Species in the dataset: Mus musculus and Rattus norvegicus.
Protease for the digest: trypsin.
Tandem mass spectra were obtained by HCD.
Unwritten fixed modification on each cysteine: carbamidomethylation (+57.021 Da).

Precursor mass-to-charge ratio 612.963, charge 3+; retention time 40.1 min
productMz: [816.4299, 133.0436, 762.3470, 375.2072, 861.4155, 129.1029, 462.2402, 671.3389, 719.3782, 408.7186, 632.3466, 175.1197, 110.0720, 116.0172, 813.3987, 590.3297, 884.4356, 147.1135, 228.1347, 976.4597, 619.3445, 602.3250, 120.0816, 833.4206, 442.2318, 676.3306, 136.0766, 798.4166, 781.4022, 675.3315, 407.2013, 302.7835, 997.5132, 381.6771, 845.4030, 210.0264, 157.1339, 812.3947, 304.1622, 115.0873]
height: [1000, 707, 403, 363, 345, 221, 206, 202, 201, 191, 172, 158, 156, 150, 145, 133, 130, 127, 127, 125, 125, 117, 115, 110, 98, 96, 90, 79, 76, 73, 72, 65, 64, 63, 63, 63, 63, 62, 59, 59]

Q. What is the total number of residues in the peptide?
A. A total of 17 residues.

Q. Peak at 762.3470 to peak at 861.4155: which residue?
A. The gap equals 99.0685 and corresponds to valine (V), which has a residue mass of 99.0684.

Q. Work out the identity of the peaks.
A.
129.10 y1-H2O
133.04 imm C(cam)
147.11 y1
375.21 y3
381.68 b7(2+)
408.72 y8(2+)
442.23 int. PSGLS
462.24 y4
632.35 y6
719.38 y7
762.35 b7
798.42 y8-H2O
816.43 y8
833.42 a8
861.42 b8
976.46 y9

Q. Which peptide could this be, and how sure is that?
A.
1. KLDSTGCVCPSGLSPMK	99%

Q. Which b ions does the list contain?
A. b7 and b8.

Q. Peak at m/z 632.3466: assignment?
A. m/z 632.3466: y6, the last 6 residues (GLSPMK), charge 1+.

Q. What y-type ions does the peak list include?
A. y1, y3, y4, y6, y7, y8 and y9.